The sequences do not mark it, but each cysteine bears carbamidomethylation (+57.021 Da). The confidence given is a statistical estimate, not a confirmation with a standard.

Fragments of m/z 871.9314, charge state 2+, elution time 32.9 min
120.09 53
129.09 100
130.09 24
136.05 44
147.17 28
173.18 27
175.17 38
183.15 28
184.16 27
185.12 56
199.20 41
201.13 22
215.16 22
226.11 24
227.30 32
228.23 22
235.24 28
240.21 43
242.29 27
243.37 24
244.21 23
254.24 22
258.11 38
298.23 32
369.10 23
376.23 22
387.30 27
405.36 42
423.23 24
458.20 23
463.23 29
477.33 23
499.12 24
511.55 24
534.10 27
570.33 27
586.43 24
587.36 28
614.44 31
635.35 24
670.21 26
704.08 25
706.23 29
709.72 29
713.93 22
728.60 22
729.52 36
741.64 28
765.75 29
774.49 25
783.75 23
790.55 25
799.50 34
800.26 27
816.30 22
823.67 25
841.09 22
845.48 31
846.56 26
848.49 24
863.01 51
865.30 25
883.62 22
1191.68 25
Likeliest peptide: EKFFFDCAHTSLLK
Chance of being right: 90%
PTMs: only the fixed ones; Chemical formula: C81H119N19O22S; Precursor mass error: -0.9 ppm; From protein: 2,3-bisphosphoglycerate-dependent phosphoglycerate mutase (gpmA, P57390); Protein positions: 48-61
Fragment annotation: 120.09 (F immonium), 129.09 (y1-18), 147.17 (y1), 240.21 (b2-18), 242.29 (y2-18), 258.11 (b2), 387.30 (b3-18), 405.36 (b3), 670.21 (y11^2), 863.01 (parent-18^2), 1191.68 (y10)

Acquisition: Organism of origin: Buchnera aphidicola str. APS (Acyrthosiphon pisum). The sample: strain: APS (symbiont of Acyrthosiphon pisum); material: Buchnera cells isolated from pea aphids; host: Acyrthosiphon pisum line LSR1, 4th instar. Cleaved with trypsin. MS instrument: Orbitrap Fusion. The fragment scans are low resolution (about ±0.5 m/z).